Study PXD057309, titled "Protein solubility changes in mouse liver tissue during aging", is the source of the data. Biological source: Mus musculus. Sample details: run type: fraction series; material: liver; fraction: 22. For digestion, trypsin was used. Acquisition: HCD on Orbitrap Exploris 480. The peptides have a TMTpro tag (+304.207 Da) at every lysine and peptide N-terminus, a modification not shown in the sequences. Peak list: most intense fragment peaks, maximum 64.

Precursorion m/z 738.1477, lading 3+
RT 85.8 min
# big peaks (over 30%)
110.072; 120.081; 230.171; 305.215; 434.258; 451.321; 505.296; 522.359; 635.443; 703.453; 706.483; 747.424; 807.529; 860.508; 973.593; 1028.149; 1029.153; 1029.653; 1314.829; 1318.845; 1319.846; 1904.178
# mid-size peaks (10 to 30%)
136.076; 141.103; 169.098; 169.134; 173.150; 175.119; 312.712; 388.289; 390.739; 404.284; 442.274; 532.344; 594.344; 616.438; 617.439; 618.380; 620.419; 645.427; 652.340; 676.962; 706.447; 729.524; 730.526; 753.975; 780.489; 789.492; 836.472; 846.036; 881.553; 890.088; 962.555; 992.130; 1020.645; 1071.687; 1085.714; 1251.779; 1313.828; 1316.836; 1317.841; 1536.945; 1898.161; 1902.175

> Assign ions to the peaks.
451.321 is y1, 522.359 is y2, 635.443 is y3, 706.483 is y4, 807.529 is y5, 620.419 is y6(2+), 676.962 is y7(2+), 890.088 is y11(2+), 434.258 is b1, 505.296 is b2, 618.380 is b3, 747.424 is b4, 860.508 is b5, 973.593 is b6, 703.453 is b7(2+), 753.975 is b8(2+), 789.492 is b9(2+), 846.036 is b10(2+), 881.553 is b11(2+), 780.489 is b9-18(2+), 305.215 is whole tag

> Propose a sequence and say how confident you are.
EALELLKTAIAK
Match confidence: 0.99

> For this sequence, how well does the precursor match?
The calculated m/z is 738.1414, so the error is +8.5 ppm.

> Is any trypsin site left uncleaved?
After K7; 1 in total.

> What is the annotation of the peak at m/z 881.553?
mz=881.553; ion=b11(2+); description=the first 11 residues (EALELLKTAIA), charge 2+

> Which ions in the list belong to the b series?
b1, b2, b3, b4, b5, b6, b7, b8, b9, b10 and b11.